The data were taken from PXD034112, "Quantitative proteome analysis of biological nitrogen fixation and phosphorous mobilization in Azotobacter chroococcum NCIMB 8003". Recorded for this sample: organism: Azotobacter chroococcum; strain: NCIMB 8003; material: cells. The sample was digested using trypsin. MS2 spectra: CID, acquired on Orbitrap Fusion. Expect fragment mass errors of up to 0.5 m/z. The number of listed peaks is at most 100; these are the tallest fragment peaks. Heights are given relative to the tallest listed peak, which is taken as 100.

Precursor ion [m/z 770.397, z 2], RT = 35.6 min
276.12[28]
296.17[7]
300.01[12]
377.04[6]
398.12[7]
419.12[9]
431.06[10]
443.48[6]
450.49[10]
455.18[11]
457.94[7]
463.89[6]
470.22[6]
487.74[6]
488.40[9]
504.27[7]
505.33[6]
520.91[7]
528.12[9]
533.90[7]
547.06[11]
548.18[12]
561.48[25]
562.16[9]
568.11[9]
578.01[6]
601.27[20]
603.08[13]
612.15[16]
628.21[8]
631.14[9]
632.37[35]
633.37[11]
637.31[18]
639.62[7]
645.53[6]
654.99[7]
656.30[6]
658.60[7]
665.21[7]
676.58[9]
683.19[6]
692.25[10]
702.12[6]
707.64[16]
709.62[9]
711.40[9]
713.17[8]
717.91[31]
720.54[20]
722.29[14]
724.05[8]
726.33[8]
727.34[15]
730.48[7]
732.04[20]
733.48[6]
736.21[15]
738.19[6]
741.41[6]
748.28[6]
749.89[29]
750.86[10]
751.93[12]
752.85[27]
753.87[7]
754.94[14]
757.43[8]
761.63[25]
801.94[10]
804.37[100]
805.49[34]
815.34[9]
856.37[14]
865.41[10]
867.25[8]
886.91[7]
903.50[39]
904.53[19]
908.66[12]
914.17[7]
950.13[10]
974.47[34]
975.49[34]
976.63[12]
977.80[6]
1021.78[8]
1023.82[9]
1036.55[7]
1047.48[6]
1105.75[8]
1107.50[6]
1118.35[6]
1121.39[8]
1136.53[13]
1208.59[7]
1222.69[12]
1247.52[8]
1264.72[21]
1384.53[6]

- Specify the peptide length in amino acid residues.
  A total of 14 residues.

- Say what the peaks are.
  276.12  y2 +TR
504.27  y4 +VE
632.37  y5 +K
804.37  y7 +GD
903.50  y8 +V
974.47  y9 +A
487.74  y9^2
561.48  y10^2 +F
1222.69  y11 +T
676.58  y12^2 +E
419.12  b4
637.31  b6 +FA
736.21  b7 +V
1036.55  b10 +GDK
1264.72  b12 +VE
717.91  y13-H2O^2
300.01  b3-H2O
548.18  b5-H2O
1247.52  b12-NH3
761.63  parent-H2O^2
633.37  y5 M+1
805.49  y7 M+1
904.53  y8 M+1

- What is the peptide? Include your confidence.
  STETFAVGDKVETR
Posterior probability: 99%

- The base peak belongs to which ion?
  At m/z 804.37 the ion is y7, which denotes the last 7 residues (GDKVETR), charge 1+.

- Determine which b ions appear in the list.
  b4, b6, b7, b10 and b12.

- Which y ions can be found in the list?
  y2, y4, y5, y7, y8, y9, y10, y11 and y12.